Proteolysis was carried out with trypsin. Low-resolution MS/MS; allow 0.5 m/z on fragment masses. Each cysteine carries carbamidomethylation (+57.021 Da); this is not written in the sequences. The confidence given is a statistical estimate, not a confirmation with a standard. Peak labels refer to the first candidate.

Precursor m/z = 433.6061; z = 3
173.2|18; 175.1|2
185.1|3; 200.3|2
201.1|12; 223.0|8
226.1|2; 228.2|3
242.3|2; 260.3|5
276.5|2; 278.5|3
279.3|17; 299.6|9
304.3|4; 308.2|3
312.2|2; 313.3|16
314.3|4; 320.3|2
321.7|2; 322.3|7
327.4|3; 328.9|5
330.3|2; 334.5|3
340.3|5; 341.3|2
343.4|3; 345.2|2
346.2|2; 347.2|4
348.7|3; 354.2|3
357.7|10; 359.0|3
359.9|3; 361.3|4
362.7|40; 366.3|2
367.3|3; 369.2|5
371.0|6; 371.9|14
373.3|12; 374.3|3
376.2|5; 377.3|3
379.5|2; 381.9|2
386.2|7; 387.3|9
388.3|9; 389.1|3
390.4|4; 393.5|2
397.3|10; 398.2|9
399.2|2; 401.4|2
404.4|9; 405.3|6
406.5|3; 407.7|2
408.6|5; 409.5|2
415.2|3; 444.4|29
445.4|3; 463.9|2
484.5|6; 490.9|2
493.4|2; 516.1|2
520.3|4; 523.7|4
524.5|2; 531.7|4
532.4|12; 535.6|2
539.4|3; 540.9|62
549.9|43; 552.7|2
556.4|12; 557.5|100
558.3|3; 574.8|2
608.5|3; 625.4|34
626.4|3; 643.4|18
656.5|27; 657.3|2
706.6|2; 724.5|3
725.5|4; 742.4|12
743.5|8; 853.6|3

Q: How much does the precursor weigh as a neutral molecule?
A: Evaluating 3 × (m/z − 1.00728) gives 1297.796 Da.

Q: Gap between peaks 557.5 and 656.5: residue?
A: The separation is 99.0, consistent with valine (V) at residue mass 99.1.

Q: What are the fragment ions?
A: 173.2 [a2], 201.1 [b2], 223.0 [y4²⁺], 242.3 [y2-H2O], 260.3 [y2], 279.3 [y5²⁺], 313.3 [b6-H2O²⁺], 362.7 [b7-H2O²⁺], 371.9 [b7²⁺], 373.3 [y3], 374.3 [y3 iso1], 444.4 [y4], 445.4 [y4 iso1], 540.9 [y10-H2O²⁺], 549.9 [y10²⁺], 556.4 [b5], 557.5 [y5], 558.3 [y5 iso1], 625.4 [b6-H2O], 626.4 [b6-H2O iso1], 643.4 [b6], 656.5 [y6], 742.4 [b7]

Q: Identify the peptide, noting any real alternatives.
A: SLINQSVIAILK
Confidence in the match: 0.99

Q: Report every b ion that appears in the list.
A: b2, b5, b6 and b7.

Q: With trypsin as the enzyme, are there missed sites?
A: No site was missed.

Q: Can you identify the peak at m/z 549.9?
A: m/z 549.9 corresponds to y10²⁺, i.e. the last 10 residues (INQSVIAILK), charge 2+.